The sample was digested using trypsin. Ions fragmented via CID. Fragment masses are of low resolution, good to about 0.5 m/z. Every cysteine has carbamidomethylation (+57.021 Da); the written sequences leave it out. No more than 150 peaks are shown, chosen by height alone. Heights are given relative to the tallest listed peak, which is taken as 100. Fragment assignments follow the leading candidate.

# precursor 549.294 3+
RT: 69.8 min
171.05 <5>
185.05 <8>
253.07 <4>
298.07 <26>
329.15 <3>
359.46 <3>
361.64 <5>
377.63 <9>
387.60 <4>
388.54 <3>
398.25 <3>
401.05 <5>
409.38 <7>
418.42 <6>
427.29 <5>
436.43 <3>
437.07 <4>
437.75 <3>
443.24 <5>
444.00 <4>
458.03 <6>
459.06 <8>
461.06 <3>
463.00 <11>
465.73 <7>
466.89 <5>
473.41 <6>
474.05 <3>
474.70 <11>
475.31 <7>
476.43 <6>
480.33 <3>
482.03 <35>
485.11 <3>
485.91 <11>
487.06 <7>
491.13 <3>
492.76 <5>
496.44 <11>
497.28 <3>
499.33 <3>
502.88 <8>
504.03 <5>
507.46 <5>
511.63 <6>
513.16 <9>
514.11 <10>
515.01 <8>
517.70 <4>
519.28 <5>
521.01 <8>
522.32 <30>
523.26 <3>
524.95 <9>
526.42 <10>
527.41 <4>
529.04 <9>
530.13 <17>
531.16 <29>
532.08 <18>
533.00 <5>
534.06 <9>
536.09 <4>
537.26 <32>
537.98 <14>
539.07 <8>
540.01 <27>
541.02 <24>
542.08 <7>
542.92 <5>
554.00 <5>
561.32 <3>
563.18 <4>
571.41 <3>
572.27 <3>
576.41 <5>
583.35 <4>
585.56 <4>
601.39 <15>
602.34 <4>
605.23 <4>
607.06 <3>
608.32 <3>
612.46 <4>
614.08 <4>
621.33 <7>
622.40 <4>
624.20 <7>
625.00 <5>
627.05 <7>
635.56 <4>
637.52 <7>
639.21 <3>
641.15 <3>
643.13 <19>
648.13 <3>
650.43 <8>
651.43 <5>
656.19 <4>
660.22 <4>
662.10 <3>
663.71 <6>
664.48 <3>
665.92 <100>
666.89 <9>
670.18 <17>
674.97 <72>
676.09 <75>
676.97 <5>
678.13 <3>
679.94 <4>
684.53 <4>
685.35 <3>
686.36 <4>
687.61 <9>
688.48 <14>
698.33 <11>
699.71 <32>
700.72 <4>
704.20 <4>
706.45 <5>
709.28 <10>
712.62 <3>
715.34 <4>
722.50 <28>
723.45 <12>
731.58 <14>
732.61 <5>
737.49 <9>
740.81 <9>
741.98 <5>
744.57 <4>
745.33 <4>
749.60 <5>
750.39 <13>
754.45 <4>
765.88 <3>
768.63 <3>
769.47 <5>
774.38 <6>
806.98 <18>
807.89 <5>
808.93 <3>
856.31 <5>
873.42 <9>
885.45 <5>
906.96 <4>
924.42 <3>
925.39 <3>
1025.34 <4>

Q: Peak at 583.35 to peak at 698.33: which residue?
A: A gap of 114.98 fits aspartate (D), residue mass 115.03.

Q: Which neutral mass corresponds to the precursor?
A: 1644.860 Da, which is the difference m/z − 1.00728 multiplied by 3.

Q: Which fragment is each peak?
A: 185.05 b2, 298.07 b3, 463.00 b9(2+), 474.70 y8(2+), 496.44 b5, 497.28 b5 M+1, 513.16 b10(2+), 522.32 y4, 523.26 y4 M+1, 583.35 b6, 621.33 y5, 665.92 y12-18(2+), 674.97 y12(2+), 698.33 b7, 722.50 y6, 723.45 y6 M+1, 731.58 y13(2+), 750.39 b14(2+), 924.42 b9

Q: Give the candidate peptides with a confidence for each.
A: AIIPTSDPETVFDIK - almost certain

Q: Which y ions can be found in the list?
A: y4, y5, y6, y8, y12 and y13.

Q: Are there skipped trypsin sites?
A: No.